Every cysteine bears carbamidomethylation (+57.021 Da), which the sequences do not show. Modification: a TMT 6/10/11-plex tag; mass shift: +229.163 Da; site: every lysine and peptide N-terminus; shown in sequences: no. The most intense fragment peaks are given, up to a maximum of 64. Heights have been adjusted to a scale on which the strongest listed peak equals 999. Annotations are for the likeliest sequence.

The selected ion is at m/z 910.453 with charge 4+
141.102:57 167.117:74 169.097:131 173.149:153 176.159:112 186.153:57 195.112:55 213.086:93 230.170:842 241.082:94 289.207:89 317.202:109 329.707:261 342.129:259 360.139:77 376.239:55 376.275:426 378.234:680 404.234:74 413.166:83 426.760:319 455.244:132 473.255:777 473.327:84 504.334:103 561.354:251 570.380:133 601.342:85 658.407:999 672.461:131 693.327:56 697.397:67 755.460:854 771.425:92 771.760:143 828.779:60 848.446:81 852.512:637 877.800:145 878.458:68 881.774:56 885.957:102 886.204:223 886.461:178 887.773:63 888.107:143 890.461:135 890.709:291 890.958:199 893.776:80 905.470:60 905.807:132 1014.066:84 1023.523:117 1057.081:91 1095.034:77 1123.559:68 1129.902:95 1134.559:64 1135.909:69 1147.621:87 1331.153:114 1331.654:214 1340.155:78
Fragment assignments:
| m/z | ion |
|---|---|
| 658.407 | y4 |
| 755.460 | y5 |
| 230.170 | intact tag |
| 473.255 | b3-H3PO4 |
| 378.234 | y5^2 |
| 852.512 | y6 |
| 376.275 | y1 |
| 426.760 | y6^2 |
| 329.707 | y4^2 |
| 342.129 | int. ETE-H2O |
| 561.354 | y3 |
| 886.204 | p-H3PO4^4+i |
| 886.461 | p-H3PO4^4+2i |
| 771.760 | y20^3+i |
| 905.807 | y24^3+i |
| 169.097 | int. PA |
| 1023.523 | y28^3 |
| 317.202 | b1 |
| 504.334 | y2 |
| 885.957 | p-H3PO4^4 |
| 771.425 | y20^3 |
| 289.207 | a1 |
| 1147.621 | y20-H2O^2 |
| 601.342 | y16^3 |
| 1014.066 | y18^2 |
| 360.139 | int. ETE |
| 404.234 | b2 |
| 167.117 | int. PP-CO |
| 828.779 | y22^3 |
| 905.470 | y24^3 |
| 141.102 | int. PA-CO |
| 693.327 | b12-H3PO4^2 |
| 195.112 | int. PP |
| 376.239 | a2 |
Shortlist:
#1 SSS(ph)PAGETEGDREPQARPGEGTAPLPPPGQK, probability 95%
Modified residues: phosphorylation on S3; Chemical formula: C145[13C]8H247N42[15N]2O56P; Bonds covered: 14 of 30; Residues whose order the peaks leave open: P4-E7, T8-E9, G10-D11, R12-E13, P14-Q15, A16-L25

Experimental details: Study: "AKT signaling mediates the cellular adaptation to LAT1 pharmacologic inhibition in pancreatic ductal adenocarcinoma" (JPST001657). Sample source (organism): Homo sapiens. The peptides come from proteins digested with trypsin. The mass spectrometer used for acquisition was Q Exactive.